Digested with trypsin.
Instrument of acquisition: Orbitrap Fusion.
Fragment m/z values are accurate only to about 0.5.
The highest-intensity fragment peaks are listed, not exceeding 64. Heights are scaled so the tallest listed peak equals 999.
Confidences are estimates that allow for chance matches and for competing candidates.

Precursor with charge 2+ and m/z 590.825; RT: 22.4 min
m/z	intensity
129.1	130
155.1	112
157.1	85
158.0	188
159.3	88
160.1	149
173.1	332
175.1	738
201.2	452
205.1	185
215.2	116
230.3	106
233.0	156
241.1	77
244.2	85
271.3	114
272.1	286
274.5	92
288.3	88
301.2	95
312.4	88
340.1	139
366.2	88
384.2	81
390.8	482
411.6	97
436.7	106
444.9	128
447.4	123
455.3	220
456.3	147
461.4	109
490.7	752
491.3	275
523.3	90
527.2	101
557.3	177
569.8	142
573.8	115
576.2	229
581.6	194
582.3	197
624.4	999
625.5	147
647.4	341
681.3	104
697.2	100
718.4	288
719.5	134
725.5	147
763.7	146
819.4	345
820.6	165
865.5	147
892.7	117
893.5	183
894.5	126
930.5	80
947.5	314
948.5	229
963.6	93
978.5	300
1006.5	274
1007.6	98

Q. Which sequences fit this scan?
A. AEAERPAPALR (confidence 0.99)

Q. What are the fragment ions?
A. 157.1 = y1-H2O; 158.0 = y1-NH3; 173.1 = a2; 175.1 = y1; 201.2 = b2; 244.2 = a3; 272.1 = b3; 288.3 = y2; 390.8 = y7 2+; 455.3 = y8 2+; 456.3 = y4; 490.7 = y9 2+; 527.2 = y5; 557.3 = b5; 624.4 = y6; 625.5 = y6 13C; 865.5 = a9; 893.5 = b9; 894.5 = b9 13C; 1006.5 = b10; 1007.6 = b10 13C

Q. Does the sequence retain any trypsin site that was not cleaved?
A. There are none.